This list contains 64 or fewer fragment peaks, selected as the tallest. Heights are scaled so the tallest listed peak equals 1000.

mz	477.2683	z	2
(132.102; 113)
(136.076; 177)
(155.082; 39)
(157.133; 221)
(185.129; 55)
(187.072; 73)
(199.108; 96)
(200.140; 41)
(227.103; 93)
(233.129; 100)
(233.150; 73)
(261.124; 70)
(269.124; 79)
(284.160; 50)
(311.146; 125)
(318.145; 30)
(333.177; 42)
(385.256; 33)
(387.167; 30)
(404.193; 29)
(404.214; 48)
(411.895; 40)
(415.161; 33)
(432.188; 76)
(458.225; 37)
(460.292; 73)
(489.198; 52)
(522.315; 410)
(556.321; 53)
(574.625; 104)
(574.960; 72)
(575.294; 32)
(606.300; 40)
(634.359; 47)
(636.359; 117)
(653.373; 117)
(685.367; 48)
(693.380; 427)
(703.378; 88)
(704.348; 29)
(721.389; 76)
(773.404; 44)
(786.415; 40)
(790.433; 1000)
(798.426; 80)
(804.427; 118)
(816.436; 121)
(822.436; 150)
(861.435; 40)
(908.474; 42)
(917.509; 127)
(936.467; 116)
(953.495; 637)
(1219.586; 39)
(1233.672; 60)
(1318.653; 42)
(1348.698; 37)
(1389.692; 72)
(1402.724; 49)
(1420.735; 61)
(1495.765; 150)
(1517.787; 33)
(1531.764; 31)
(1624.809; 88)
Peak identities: 132.10 is y1 +L, 233.15 is y2 +T, 200.14 is b2 +KA, 460.29 is b4 +FI, 634.36 is b6 +SS, 721.39 is b7 +S, 822.44 is b8 +T, 703.38 is b7-H2O, 804.43 is b8-H2O
Proposed peptides:
1. KAFISSSTL, fairly confident
Formula: C43H72N10O14
Calculated mass: 952.5229 Da
Precursor error: -0.9 ppm
Share of listed intensity explained: 12%
Measured neutral mass: 952.522 Da
Order not shown by the fragments: K1-A2, F3-I4

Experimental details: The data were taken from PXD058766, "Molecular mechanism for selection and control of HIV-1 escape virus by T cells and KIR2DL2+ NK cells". The study's record names Homo sapiens and Human immunodeficiency virus 1. Conditions of this sample: strain: CD4.221-C*12:02; material: B lymphoblastoid cells; treatment: HIV-1 NL4-3 PolV472A infection; genotype: virus Pol V472A mutant; time: 3 days post infection; extract: HLA class I peptides (W6/32 immunoprecipitation); fraction: even fraction pool. No protease was added before measurement. Source instrument: Q Exactive HF.